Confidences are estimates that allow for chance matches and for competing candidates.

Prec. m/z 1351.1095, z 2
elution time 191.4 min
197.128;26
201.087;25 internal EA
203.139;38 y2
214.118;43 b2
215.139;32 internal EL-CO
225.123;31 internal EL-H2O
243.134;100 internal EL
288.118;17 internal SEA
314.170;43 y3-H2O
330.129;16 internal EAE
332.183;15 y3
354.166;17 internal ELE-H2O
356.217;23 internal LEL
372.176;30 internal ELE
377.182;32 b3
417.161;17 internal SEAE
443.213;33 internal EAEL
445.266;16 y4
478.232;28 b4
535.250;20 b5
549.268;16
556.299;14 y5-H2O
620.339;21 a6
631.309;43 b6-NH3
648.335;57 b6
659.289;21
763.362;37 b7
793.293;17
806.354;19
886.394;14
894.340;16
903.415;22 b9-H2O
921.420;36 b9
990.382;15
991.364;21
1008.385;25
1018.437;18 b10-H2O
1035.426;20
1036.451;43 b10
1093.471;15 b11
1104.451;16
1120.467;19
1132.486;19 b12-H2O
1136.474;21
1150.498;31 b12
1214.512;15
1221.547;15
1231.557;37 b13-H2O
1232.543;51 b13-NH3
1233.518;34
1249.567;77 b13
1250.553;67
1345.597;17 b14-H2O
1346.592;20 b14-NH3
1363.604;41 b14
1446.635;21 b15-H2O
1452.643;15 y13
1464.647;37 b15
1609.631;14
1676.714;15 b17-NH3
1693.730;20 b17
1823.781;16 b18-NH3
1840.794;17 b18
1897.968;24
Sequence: VNYTGIDGTDGGVNTNN[Deamidated]FSEAELELA, fair or VNYTGIDGTDGGVNTN[Deamidated]NFSEAELELA, speculative
Same sequence; the site is what is uncertain.
Measured neutral mass: 2700.204 Da

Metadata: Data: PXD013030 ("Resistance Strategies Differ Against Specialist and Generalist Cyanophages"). Sample details: organism: Synechococcus; treatment: cyanophage infection. enzyme=trypsin. Data were collected with HCD fragmentation on Q Exactive.